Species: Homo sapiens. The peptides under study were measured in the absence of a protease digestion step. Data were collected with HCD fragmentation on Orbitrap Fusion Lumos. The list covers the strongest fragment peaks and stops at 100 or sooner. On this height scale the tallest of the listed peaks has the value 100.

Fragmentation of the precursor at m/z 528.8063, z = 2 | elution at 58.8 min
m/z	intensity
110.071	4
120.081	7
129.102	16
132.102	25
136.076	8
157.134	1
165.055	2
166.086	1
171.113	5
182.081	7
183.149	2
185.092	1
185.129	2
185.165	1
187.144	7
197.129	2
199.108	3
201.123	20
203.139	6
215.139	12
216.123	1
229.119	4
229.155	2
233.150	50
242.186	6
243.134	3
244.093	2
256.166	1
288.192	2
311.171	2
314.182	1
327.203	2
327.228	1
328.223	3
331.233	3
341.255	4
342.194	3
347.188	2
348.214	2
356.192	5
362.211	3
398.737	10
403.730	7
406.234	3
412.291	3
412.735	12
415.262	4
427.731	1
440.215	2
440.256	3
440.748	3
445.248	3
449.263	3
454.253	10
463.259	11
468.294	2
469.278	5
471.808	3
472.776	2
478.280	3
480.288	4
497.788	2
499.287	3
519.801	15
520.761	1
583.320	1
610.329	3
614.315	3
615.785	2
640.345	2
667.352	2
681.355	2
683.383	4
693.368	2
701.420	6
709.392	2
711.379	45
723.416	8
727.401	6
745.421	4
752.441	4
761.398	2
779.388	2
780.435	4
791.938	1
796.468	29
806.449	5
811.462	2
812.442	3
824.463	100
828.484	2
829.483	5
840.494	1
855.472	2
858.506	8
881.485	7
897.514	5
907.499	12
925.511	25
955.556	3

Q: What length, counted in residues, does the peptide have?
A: Peptide length = 10 residues.

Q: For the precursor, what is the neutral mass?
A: It is 1055.598 Da, since (m/z − 1.00728) × 2 gives that value.

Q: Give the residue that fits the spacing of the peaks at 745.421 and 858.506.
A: Difference 113.085, in line with leucine or isoleucine (L/I) (residue mass 113.084).

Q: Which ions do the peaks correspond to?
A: y1 at 132.102; y2 at 233.150; y7 at 745.421; y8 at 858.506; y9 at 955.556; y9++ at 478.280; b2 at 199.108; b4 at 468.294; b5 at 583.320; b6 at 640.345; b7 at 711.379; b7++ at 356.192; b8 at 824.463; b8++ at 412.735; b9 at 925.511; b9++ at 463.259; y2-H2O at 215.139; y3-H2O at 328.223; y8-H2O at 840.494; y9-H2O++ at 469.278; b7-H2O at 693.368; b7-H2O++ at 347.188; b8-H2O at 806.449; b8-H2O++ at 403.730; b9-H2O at 907.499; b9-H2O++ at 454.253; a2 at 171.113; a7 at 683.383; a8 at 796.468; a9 at 897.514; precursor-H2O++ at 519.801; internal AL-CO at 157.134; internal AL at 185.129; internal DGA at 244.093; internal PIRDGA at 610.329

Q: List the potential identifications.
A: TPIRDGALTL (99%)

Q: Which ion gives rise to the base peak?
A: Assignment for m/z 824.463: b8, i.e. the first 8 residues (TPIRDGAL), charge 1+.

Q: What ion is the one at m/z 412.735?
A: m/z 412.735, ion b8++, the first 8 residues (TPIRDGAL), charge 2+.

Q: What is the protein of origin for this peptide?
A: Histidine protein methyltransferase 1 homolog (METTL18, O95568), residues 18 to 27.